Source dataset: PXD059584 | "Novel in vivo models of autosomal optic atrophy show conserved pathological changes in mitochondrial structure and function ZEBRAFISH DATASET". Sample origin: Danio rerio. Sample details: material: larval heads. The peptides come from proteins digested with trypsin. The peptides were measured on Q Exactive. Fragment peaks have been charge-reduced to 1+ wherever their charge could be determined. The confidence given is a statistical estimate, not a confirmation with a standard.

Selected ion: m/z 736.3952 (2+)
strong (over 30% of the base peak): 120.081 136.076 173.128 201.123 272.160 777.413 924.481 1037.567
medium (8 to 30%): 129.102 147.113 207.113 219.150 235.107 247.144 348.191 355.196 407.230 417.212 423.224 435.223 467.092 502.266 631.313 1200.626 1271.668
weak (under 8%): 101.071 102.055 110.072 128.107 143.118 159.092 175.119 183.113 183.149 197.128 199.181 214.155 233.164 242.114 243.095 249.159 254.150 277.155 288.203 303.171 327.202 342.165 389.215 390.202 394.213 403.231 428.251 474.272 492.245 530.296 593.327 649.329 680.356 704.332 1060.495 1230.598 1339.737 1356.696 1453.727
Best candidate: SIAYLFPSGLFEK
Certainty: 99%
Theoretical neutral mass: 1470.7759 Da | Precursor error: -0.0 ppm | Bond coverage: 9 of 12 | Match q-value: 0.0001 | Protein: Small ribosomal subunit protein uS9m (mrps9, Q0P4B8) | Neutral mass: 1470.776 Da | Residues the ladder does not order: S1-I2, G9-L10, F11-E12
Peak identities:
immonium E: 102.055
immonium F: 120.081
y_1-H2O: 129.102
immonium Y: 136.076
y_1: 147.113
a_2: 173.128
b_2-H2O: 183.113
b_2: 201.123
int. AY-CO: 207.113
int. AY: 235.107
int. PSG: 242.114
int. YL-CO: 249.159
b_3-H2O: 254.150
b_3: 272.160
int. YL: 277.155
int. IAY: 348.191
int. PSGL: 355.196
int. LFE: 390.202
a_4: 407.230
b_4-H2O: 417.212
y_3: 423.224
b_4: 435.223
int. PSGLF: 502.266
b_5-H2O: 530.296
y_5: 593.327
y_6: 680.356
y_7: 777.413
y_8: 924.481
y_9: 1037.567
y_10: 1200.626
y_11: 1271.668